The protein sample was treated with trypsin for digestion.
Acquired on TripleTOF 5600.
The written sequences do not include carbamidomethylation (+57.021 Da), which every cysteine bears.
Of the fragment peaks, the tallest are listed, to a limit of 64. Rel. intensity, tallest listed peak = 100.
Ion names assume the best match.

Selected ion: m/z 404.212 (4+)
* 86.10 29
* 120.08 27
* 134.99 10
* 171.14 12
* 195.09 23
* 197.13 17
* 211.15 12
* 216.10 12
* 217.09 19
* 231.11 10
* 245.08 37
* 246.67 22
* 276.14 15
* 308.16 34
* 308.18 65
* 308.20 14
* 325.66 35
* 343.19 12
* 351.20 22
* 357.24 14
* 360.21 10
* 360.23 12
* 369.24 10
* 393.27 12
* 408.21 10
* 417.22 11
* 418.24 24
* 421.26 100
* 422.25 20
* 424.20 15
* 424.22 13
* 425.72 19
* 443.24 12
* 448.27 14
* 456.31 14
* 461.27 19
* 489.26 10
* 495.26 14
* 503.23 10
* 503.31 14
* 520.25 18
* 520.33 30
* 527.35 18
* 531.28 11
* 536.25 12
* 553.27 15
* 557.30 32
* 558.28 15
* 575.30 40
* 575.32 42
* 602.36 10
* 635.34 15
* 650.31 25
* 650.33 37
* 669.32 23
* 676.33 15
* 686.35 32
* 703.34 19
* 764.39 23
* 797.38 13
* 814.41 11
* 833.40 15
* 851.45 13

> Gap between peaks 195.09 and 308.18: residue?
The residue mass of leucine or isoleucine (L/I) is 113.08, which matches the gap of 113.09.

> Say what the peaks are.
  86.10 immonium L/I
  120.08 immonium F
  195.09 b_2
  308.18 b_3
  343.19 y_3-17
  417.22 y_7-17^2
  421.26 b_4
  425.72 y_7^2
  461.27 y_4
  520.33 b_5
  557.30 y_5-18
  558.28 y_5-17
  575.32 y_5
  635.34 b_6
  676.33 b_12-17^2
  686.35 y_6-17
  764.39 b_7

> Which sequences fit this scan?
GHIIVDEFQNTNVK
Est. probability: 0.99

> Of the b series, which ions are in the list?
b2, b3, b4, b5, b6 and b7.

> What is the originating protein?
Glutathione reductase, mitochondrial (GSR, P00390), residues 355 to 368.

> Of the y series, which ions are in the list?
y4, y5 and y7.